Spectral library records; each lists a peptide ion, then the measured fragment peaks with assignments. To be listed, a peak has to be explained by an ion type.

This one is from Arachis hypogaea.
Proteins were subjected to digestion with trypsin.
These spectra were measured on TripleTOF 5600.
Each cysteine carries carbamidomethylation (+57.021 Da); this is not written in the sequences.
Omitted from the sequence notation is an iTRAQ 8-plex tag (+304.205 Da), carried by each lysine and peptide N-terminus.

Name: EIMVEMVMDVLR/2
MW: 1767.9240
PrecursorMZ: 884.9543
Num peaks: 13
387.272 63 y3
434.251 100 b1
547.338 32 b2
633.341 9 y5
678.371 24 b3
777.441 14 b4
863.435 11 y7
906.498 13 b5
1091.576 28 y9
1136.599 9 b7
1222.594 40 y10
1335.669 21 y11
1382.666 14 b9
Certainty: 99%